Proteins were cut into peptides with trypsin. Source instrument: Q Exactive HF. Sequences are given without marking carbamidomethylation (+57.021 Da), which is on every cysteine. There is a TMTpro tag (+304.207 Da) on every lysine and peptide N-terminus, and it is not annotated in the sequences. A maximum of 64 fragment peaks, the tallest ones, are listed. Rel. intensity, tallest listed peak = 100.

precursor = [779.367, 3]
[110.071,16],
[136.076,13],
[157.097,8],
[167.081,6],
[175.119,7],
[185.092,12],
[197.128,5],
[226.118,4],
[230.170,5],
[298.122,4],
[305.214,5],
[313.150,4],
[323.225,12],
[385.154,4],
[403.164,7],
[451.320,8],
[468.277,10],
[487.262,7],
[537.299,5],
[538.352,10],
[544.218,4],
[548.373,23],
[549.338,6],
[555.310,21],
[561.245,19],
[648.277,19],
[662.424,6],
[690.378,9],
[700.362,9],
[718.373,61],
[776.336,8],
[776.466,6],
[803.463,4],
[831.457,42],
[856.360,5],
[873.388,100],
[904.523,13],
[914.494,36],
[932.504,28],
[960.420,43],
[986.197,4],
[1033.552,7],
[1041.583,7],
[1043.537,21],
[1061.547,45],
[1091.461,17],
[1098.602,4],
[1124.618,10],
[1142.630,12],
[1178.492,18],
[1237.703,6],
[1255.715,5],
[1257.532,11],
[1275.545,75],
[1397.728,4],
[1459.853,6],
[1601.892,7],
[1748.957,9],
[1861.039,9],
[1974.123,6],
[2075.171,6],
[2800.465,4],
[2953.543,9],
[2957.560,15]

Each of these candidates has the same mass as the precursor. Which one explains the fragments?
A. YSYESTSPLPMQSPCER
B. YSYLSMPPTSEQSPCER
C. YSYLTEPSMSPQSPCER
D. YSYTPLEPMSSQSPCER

Answer: C
Matched b and y fragment ions: 7 for A, 8 for B, 15 for C and 8 for D.

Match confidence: 99%
Explained peaks:
Y immonium: 136.076
int. PS-CO: 157.097
int. PS-H2O: 167.081
y1: 175.119
int. PS: 185.092
int. PQ: 226.118
tag ion: 305.214
int. SPQ: 313.150
int. PSMS: 403.164
b1: 468.277
b2-H2O: 537.299
y4-NH3: 544.218
b2: 555.310
y4: 561.245
y5: 648.277
a3: 690.378
b3-H2O: 700.362
b3: 718.373
y6: 776.336
a4: 803.463
b4: 831.457
y7-NH3: 856.360
y7: 873.388
b5-H2O: 914.494
b5: 932.504
y8: 960.420
a6: 1033.552
b6-H2O: 1043.537
b6: 1061.547
y9: 1091.461
y10: 1178.492
y11-H2O: 1257.532
y11: 1275.545